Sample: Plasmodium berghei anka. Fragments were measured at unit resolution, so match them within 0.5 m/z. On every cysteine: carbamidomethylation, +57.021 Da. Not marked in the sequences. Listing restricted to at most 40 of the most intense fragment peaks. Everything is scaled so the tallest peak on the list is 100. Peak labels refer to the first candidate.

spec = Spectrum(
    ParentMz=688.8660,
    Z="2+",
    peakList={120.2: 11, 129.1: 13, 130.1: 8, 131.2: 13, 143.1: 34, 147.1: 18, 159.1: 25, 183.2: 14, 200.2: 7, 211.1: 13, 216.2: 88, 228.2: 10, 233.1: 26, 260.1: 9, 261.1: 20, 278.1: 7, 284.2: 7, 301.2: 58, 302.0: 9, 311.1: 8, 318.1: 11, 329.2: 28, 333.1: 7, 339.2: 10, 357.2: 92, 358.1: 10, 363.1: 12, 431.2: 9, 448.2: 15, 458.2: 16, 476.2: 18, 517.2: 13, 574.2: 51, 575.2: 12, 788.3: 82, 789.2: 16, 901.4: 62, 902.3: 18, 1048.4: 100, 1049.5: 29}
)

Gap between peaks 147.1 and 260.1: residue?
A difference of 113.0 is observed; it matches leucine or isoleucine (L/I), residue mass 113.1.

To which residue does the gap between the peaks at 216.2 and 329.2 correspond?
The separation is 113.0, consistent with leucine or isoleucine (L/I) at residue mass 113.1.

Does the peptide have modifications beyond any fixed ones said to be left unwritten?
No, none to report.

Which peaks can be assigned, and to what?
147.1 = y_1 +K, 260.1 = y_2 +L, 357.2 = y_3 +P, 517.2 = y_4 +C, 574.2 = y_5 +G, 788.3 = y_7 +VD, 901.4 = y_8 +I, 1048.4 = y_9 +F, 159.1 = b_2 +TG, 216.2 = b_3 +G, 329.2 = b_4 +I, 476.2 = b_5 +F, 129.1 = y_1-18, 339.2 = y_3-18, 311.1 = b_4-18, 458.2 = b_5-18, 131.2 = a_2, 301.2 = a_4, 448.2 = a_5, 120.2 = F immonium, 358.1 = y_3 iso1, 575.2 = y_5 iso1, 789.2 = y_7 iso1, 902.3 = y_8 iso1, 1049.5 = y_9 iso1

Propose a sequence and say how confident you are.
TGGIFIVDGCPLK
Confidence: 99%

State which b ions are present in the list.
b2, b3, b4 and b5.